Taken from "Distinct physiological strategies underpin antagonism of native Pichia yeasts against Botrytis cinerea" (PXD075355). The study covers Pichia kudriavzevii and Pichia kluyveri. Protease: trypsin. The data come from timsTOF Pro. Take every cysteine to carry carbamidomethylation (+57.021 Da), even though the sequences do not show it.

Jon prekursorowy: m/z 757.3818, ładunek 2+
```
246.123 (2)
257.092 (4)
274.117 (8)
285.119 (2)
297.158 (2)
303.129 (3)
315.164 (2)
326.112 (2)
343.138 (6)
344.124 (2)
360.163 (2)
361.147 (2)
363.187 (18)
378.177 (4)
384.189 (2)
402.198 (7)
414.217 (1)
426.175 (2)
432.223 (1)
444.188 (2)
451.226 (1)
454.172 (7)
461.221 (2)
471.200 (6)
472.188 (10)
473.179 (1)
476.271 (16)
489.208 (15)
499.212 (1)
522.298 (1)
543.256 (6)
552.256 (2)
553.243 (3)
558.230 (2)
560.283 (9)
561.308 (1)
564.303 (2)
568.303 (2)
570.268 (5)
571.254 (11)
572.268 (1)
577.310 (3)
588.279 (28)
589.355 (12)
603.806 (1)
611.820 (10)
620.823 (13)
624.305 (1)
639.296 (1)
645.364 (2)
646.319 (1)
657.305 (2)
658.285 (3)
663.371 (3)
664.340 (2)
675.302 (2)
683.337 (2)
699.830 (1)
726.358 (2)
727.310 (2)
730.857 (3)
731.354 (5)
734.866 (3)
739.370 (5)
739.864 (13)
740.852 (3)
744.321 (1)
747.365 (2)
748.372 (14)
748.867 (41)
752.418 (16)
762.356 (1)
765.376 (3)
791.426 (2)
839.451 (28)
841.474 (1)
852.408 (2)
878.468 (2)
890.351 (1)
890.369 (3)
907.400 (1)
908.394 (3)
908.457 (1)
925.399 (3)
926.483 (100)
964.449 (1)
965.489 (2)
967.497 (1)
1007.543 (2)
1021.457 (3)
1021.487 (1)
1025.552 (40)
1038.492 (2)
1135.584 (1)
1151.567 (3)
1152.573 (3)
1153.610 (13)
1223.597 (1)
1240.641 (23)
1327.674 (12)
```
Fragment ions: y3 (363.187), y4 (476.271), y5 (589.355), y6 (752.418), y7 (839.451), y8 (926.483), y9 (1025.552), y10 (1153.610), y10^2 (577.310), y11 (1240.641), y11^2 (620.823), y12 (1327.674), y12^2 (664.340), b2 (274.117), b3 (361.147), b4 (489.208), b5 (588.279), b6 (675.302), b8 (925.399), b9 (1038.492), b10 (1151.567), y9-H2O (1007.543), y10-H2O^2 (568.303), y11-H2O^2 (611.820), b3-H2O (343.138), b4-H2O (471.200), b4-NH3 (472.188), b5-H2O (570.268), b5-NH3 (571.254), b6-H2O (657.305), b6-NH3 (658.285), b8-H2O (907.400), b9-NH3 (1021.457), a2 (246.123), a5 (560.283), precursor-H2O^2 (748.372), precursor-NH3^2 (748.867), int. SSQ-H2O (285.119), int. SQV-H2O (297.158), int. SSQ (303.129), int. SQV (315.164), int. SSQV (402.198), b10 isotope (1152.573)
Top hit: WSSQVSSYIISEK (high)
Modified residues: none
Elemental formula: C68H104N16O23
Precursor mass error: +2.0 ppm
Explained intensity: 79%
Cleavages seen: 10 of 12
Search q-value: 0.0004